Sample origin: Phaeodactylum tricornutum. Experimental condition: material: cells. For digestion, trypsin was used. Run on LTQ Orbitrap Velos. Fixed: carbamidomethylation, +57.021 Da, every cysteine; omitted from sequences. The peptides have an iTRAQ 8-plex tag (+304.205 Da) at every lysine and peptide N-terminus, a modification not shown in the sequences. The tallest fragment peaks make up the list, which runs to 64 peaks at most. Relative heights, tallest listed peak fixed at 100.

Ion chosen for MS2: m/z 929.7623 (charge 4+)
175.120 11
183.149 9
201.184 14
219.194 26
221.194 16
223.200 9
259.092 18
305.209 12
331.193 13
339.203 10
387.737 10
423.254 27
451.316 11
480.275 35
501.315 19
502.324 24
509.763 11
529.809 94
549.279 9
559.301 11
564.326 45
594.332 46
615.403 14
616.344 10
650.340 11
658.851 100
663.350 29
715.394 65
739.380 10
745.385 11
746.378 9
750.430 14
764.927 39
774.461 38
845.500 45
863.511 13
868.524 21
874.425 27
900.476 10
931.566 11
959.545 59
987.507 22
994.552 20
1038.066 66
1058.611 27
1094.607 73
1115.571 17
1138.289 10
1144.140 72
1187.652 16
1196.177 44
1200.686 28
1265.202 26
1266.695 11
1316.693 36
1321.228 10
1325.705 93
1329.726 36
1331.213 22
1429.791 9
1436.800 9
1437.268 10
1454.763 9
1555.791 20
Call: GTTPIANVEEIVLSKTEPIQLEEDQVVR
Chance of being right: 0.99
Alternative assignments: nothing close
Mods: only the fixed ones; Elemental formula: C149[13C]14H275N41[15N]2O54; Precursor error: -8.2 ppm; Protein: Uncharacterized protein (PTTT1_LOCUS12423, A0A8J9SS20); Location: 403-430; Organism: Phaeodactylum tricornutum; Precursor neutral mass: 3715.020 Da; Order taken from the database: G1-T3, P4-I5, P18-I19, Q25-V27
Fragment ions: 175.120 y1 | 501.315 y4 | 616.344 y5 | 745.385 y6 | 874.425 y7 | 987.507 y8 | 1115.571 y9 | 1325.705 y11 | 663.350 y11^2 | 1454.763 y12 | 1555.791 y13 | 994.552 y14^2 | 1038.066 y15^2 | 1094.607 y16^2 | 1144.140 y17^2 | 1200.686 y18^2 | 1265.202 y19^2 | 1329.726 y20^2 | 564.326 b3 | 774.461 b5 | 845.500 b6 | 959.545 b7 | 1058.611 b8 | 1187.652 b9 | 1316.693 b10 | 1429.791 b11 | 1196.177 b17^2 | 549.279 y9-H2O^2 | 1321.228 y20-NH3^2 | 259.092 internal EE | 339.203 internal PIQ | 750.430 internal SKTE